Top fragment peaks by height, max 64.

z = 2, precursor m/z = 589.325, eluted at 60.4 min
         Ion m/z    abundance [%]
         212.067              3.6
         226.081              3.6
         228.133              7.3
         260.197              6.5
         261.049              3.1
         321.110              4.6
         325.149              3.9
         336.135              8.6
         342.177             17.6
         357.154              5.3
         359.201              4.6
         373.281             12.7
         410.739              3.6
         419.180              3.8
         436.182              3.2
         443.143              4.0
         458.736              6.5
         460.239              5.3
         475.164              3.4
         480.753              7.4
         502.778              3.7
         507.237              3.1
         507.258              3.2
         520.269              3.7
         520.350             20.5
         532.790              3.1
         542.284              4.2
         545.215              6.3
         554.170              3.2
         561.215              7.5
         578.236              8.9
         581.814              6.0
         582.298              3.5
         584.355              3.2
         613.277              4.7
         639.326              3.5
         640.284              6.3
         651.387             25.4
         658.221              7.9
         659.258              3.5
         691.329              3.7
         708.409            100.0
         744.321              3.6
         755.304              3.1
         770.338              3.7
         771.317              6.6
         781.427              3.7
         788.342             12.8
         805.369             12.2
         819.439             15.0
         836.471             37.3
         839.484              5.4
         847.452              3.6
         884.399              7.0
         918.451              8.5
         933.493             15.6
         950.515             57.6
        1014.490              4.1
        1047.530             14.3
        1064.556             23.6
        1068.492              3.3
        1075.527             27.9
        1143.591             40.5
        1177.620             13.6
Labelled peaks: 260.197 is y2 | 373.281 is y3 | 520.350 is y4 | 651.387 is y5 | 708.409 is y6 | 836.471 is y7 | 950.515 is y8 | 1064.556 is y9 | 228.133 is b2 | 342.177 is b3 | 805.369 is b7 | 918.451 is b8 | 819.439 is y7-NH3 | 933.493 is y8-NH3 | 1047.530 is y9-NH3 | 325.149 is b3-NH3 | 640.284 is b6-H2O | 788.342 is b7-NH3 | 336.135 is internal GMF | 357.154 is internal NNQ
Match: INNQGMFILK
Certainty: 99%
Modifications: none
Share of listed intensity explained: 61%
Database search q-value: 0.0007
Taxon: Flavobacterium johnsoniae
Precursor neutral mass: 1176.635 Da
Residues the ladder does not order: L9-K10

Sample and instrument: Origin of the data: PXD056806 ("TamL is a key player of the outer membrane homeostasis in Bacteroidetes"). Taxon: Flavobacterium johnsoniae. Recorded for this sample: medium: CYE medium. Protein cleavage by trypsin. The data come from timsTOF Pro.